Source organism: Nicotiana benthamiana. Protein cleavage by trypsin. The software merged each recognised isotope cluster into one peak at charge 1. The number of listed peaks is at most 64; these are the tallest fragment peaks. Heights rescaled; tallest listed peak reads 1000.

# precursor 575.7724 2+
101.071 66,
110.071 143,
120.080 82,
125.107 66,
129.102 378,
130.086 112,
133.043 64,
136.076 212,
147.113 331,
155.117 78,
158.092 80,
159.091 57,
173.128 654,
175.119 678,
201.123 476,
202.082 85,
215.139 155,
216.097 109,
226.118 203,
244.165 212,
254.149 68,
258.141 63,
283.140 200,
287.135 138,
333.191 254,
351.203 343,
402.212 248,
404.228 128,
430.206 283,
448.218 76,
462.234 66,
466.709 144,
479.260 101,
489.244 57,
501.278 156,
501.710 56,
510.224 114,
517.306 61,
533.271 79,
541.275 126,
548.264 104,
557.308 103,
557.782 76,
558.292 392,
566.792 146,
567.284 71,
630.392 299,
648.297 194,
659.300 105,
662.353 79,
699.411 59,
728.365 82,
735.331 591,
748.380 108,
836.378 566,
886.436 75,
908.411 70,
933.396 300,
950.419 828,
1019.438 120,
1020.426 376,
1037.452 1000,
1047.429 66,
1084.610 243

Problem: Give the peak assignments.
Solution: 147.113 y1 +K | 333.191 y2 +W | 404.228 y3 +A | 533.271 y4 +E | 648.297 y5 +D | 735.331 y6 +S | 836.378 y7 +T | 950.419 y8 +N | 1037.452 y9 +S | 201.123 b2 +LS | 129.102 y1-H2O | 130.086 y1-NH3 | 933.396 y8-NH3 | 466.709 y8-H2O^2+ | 1019.438 y9-H2O | 1020.426 y9-NH3 | 510.224 y9-H2O^2+ | 173.128 a2 | 202.082 int. SN | 216.097 int. NT | 159.091 Imm-W

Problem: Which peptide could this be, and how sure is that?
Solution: LSNTSDEAWK, probability 0.99

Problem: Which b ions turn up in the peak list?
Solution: b2.